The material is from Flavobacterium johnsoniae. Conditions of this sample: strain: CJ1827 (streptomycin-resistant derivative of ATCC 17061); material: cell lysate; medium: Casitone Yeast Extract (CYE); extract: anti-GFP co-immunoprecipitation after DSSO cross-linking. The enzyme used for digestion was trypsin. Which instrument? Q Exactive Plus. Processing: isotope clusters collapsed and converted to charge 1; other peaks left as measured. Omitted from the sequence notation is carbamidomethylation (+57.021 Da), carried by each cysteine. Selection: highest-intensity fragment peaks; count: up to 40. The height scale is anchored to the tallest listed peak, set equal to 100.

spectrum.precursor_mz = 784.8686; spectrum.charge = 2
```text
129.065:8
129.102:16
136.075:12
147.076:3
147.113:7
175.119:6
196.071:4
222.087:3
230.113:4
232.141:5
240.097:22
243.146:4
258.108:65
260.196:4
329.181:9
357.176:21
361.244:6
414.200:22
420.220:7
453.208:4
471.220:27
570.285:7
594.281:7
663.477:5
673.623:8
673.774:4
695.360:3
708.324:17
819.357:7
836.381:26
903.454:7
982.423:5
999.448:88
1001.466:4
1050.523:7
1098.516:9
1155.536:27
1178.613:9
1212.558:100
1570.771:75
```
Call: (fo)-TQVGGVYQNSSSTGR, probability 85%
Modified residues: formylation on the N-terminus
Theoretical neutral mass: 1567.7227 Da
Mass error: -0.0 ppm
Intensity explained: 74%
Cleavages seen: 11 of 14
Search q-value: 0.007
Protein: TonB-dependent Receptor Plug Domain (SAMN05444388_10978, A0A1M5S0F2)
Position in protein: 446-460
Assignments:
175.119  y1
232.141  y2
420.220  y4
594.281  y6
708.324  y7
836.381  y8
999.448  y9
1098.516  y10
1155.536  y11
1212.558  y12
258.108  b2
357.176  b3
414.200  b4
471.220  b5
570.285  b6
819.357  y8-NH3
982.423  y9-NH3
240.097  b2-H2O
453.208  b5-H2O
230.113  a2
329.181  a3
136.075  Y immonium